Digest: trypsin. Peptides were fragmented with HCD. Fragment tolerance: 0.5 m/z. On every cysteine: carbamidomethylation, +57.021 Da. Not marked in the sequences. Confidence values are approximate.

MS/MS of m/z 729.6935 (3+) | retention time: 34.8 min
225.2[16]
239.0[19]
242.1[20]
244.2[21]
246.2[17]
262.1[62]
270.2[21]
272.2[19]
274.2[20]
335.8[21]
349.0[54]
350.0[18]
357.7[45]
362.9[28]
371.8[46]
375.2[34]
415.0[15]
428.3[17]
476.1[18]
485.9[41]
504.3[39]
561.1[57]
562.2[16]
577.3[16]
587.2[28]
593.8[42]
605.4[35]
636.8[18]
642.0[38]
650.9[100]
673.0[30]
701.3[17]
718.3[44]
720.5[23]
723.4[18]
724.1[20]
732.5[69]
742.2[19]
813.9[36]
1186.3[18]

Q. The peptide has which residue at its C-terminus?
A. Residue: lysine (K).

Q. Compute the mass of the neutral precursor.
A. 2186.059 Da [(m/z − 1.00728) × 3].

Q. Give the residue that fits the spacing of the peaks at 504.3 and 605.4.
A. Subtraction gives 101.1, which matches the residue mass of threonine (T) (101.0).

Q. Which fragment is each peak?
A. 262.1 -> y2 +DK, 375.2 -> y3 +L, 561.1 -> y4 +W, 270.2 -> b2 +RL, 504.3 -> b4 +PH, 605.4 -> b5 +T, 371.8 -> b6^2 +H, 428.3 -> b7^2 +L, 485.9 -> b8^2 +D, 593.8 -> b10^2 +TD, 650.9 -> b11^2 +N, 732.5 -> b12^2 +Y, 813.9 -> b13^2 +Y, 642.0 -> b11-H2O^2, 242.1 -> a2, 362.9 -> y5^2 or b6-H2O^2, 723.4 -> y11^2 or b12-H2O^2, 562.2 -> y4 iso1

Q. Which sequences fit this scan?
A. RLPHTHLDTDNYYWLDK (prob. 0.99)

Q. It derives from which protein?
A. Uncharacterized protein YqaC (yqaC, P45900), residues 25 to 41.

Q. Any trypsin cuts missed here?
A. Number missed: 1, directly after R1.